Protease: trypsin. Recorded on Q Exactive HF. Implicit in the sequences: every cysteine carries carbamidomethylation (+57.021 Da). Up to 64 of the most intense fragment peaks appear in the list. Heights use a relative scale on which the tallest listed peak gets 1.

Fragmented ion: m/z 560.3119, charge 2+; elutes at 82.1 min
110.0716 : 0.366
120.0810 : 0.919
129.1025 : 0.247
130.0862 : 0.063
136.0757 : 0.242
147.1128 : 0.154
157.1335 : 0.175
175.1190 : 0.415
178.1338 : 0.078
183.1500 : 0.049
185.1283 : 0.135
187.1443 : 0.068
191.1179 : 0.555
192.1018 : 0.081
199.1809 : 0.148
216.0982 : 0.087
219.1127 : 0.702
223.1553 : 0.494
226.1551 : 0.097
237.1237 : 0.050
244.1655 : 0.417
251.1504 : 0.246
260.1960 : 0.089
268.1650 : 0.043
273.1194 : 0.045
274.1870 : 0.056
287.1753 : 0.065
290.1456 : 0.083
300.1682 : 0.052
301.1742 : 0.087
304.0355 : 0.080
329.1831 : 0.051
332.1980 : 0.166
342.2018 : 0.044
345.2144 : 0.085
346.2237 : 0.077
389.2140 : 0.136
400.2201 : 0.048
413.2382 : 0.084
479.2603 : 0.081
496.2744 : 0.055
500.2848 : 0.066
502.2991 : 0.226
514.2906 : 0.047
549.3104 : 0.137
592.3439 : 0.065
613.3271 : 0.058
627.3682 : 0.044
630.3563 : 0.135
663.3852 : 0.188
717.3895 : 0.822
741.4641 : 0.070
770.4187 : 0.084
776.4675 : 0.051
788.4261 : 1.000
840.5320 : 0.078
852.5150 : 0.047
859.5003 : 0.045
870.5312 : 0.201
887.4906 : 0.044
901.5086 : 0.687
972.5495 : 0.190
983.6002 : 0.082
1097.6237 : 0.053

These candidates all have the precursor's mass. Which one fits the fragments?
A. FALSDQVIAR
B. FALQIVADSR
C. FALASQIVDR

FALASQIVDR, choice C. Compare the matched b and y ions: 6 for A, 6 for B and 11 for C.

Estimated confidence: 0.99
Peak annotations: immonium F 120.0810, int(AL-CO) 157.1335, y1 175.1190, int(AL) 185.1283, a2 191.1179, int(SQ) 216.0982, b2 219.1127, y2-NH3 273.1194, y2 290.1456, int(SQI) 329.1831, b3 332.1980, y3 389.2140, int(LASQ) 400.2201, y4 502.2991, y5-NH3 613.3271, y5 630.3563, y6 717.3895, y7-H2O 770.4187, y7 788.4261, y8 901.5086, y9 972.5495
Apparently also in the isolation window: HILDLALTPK/2 at m/z 560.84, with y1 147.1128, y2 244.1655, b2 251.1504, y3 345.2144, b4 479.2603, b5 592.3439, b6 663.3852, b7 776.4675, y8 870.5312